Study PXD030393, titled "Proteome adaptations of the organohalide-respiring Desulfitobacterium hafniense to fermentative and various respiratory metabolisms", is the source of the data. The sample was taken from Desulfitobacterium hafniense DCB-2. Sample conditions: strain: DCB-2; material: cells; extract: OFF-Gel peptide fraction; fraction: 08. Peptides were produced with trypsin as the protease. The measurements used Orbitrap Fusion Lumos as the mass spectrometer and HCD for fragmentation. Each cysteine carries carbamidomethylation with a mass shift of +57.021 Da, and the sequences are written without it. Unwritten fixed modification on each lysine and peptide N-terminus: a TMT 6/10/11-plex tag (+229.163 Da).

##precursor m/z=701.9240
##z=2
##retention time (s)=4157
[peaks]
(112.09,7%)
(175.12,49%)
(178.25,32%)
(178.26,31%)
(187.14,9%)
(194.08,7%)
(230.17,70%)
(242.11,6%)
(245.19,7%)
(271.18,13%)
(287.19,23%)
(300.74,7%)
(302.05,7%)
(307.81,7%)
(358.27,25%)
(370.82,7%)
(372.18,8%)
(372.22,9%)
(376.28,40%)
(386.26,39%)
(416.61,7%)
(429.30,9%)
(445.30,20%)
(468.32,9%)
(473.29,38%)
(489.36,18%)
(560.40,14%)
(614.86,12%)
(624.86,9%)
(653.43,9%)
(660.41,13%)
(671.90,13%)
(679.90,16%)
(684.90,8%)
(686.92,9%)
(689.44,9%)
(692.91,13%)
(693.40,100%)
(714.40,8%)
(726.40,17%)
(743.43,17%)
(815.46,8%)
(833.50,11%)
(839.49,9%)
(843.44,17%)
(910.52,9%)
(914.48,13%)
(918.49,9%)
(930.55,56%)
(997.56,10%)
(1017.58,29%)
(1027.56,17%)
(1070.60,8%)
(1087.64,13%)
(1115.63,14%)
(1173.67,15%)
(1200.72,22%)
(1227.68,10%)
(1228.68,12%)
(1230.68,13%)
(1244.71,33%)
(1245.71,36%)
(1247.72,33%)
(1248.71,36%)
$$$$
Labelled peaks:
693.40 → precursor-NH3²⁺
230.17 → intact tag
930.55 → y7
376.28 → y1
386.26 → b2
473.29 → b3
1017.58 → y8
358.27 → a2
287.19 → b1
445.30 → a3
489.36 → y2
1027.56 → b9
843.44 → b7
560.40 → y3
692.91 → precursor-H2O²⁺
914.48 → b8
833.50 → y6
689.44 → y4
815.46 → a7
714.40 → b6
242.11 → int SPG
First choice: GVSPGSEALK
Assignment confidence: near certain, 99%
Modifications: only the fixed ones
Precursor mass error: +7.2 ppm
Intensity explained: 48%
Bonds covered: 8 of 9
Source protein: Swt1-like HEPN domain-containing protein (Dhaf_0639, B8FV58)
Observed mass: 1401.833 Da